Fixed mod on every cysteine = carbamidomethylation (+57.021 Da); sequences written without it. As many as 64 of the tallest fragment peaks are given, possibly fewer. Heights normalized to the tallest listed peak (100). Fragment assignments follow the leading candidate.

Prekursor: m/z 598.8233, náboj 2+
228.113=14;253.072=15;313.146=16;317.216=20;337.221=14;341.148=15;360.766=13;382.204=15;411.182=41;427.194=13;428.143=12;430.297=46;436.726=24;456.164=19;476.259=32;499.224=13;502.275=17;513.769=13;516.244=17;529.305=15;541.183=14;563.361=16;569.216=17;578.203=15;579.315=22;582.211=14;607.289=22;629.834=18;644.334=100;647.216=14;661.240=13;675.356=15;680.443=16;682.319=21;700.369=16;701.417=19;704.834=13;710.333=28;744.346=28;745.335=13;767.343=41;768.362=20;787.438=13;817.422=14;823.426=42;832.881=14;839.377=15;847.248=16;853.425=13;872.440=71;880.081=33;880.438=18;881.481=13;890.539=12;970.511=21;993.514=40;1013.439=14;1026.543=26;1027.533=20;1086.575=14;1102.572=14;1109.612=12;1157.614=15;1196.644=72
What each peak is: {"317.216": "y3", "430.297": "y4", "476.259": "y8-H2O++", "513.769": "y9++", "680.443": "y6", "767.343": "b7", "880.438": "b8", "993.514": "b9", "1026.543": "y9", "1196.644": "precursor"}
Leading candidate: GLGECHLLLGK
ID confidence: 98%
Alternatives: none
Elemental formula: C52H89N15O15S
Monoisotopic mass: 1195.6383 Da
Error: -5.2 ppm
Share of listed intensity explained: 23%
Bonds covered: 5 of 10
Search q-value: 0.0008
Source protein: Superkiller complex protein 3 (Skic3, F8VPK0)
Residues: 671-681
Protein's organism: Mus musculus
Measured neutral mass: 1195.632 Da
Stretches of unproven order: G1-L2, G3-C5, H6-L7, G10-K11

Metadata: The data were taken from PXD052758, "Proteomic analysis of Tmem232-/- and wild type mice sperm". The biological source of the sample is Mus musculus. Recorded for this sample: material: sperm from caudal epididymis; time: 8 weeks old; multiplexed genotypes: Tmem232 knockout and wild type. Digestion protease: trypsin. Acquired on timsTOF Pro. Where isotope peaks gave a fragment's charge, it was converted to its singly charged m/z.